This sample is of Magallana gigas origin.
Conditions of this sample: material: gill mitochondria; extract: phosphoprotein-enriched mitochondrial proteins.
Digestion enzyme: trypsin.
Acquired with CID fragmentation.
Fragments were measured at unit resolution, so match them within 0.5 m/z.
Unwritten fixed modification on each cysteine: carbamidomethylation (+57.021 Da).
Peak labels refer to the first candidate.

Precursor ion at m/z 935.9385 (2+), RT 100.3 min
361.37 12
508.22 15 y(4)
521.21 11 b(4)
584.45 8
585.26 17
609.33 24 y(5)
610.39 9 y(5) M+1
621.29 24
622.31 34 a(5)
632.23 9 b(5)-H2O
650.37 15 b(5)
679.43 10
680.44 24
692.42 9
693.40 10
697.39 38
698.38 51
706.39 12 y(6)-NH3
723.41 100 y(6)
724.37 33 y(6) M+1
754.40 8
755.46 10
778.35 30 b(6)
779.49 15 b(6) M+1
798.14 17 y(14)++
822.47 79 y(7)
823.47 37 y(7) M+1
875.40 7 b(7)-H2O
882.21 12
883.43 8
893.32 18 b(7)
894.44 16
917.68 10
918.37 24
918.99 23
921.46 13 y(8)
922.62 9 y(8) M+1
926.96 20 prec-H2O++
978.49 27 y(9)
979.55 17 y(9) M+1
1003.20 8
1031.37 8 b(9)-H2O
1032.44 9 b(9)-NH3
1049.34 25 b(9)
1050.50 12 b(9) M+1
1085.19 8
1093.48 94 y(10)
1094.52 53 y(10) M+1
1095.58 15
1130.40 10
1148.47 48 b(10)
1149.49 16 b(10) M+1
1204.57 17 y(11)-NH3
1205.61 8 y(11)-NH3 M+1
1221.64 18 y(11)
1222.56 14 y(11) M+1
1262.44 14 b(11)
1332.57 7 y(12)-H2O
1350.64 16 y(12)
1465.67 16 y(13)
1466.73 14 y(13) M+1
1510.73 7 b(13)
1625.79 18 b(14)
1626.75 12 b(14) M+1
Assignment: YLEDEQN[Deamidated]GVVNTFDVK
Probability: 0.98
Not ruled out: nothing close
PTMs: deamidation on N7
Formula: C82H123N19O31
Intensity explained: 73%
Backbone bonds with an ion: 13 of 15
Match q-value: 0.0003
Stretches of unproven order: Y1-L2, V15-K16